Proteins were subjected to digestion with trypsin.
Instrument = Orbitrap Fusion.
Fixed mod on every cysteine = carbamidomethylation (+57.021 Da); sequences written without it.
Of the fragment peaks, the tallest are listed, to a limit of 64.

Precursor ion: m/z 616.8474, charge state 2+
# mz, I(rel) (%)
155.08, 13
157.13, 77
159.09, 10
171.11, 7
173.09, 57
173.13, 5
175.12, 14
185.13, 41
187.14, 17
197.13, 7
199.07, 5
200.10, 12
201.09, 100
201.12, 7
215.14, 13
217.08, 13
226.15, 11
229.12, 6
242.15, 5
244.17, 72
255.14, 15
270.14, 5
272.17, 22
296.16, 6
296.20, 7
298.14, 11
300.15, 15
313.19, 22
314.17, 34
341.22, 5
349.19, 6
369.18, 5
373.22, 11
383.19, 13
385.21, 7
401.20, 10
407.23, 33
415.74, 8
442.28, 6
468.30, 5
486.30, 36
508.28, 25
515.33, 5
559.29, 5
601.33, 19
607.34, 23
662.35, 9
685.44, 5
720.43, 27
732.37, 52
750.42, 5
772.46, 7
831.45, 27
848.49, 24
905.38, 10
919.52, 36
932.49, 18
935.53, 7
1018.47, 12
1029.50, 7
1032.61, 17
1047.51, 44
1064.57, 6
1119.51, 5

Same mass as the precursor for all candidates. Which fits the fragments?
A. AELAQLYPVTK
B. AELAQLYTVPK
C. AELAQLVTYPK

The answer is C. b and y ions matched to peaks: 8 for A, 9 for B and 11 for C.

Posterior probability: 99%
Fragment matches: [(173.09, "a2"), (200.10, "internal AQ"), (201.09, "b2"), (226.15, "y2-H2O"), (242.15, "internal QL"), (244.17, "y2"), (296.16, "b3-H2O"), (313.19, "internal LAQ"), (314.17, "b3"), (341.22, "internal QLV"), (385.21, "b4"), (407.23, "y3"), (415.74, "y7-H2O++"), (508.28, "y4"), (607.34, "y5"), (720.43, "y6"), (848.49, "y7"), (919.52, "y8"), (1032.61, "y9")]
Probably co-isolated: AIDTVMDLTPR [z=2] - y1 175.12, b2 185.13, y2 272.17, b3 300.15, y3 373.22, b4 401.20, y4 486.30, y5 601.33, y6 732.37, y8 932.49, y9 1047.51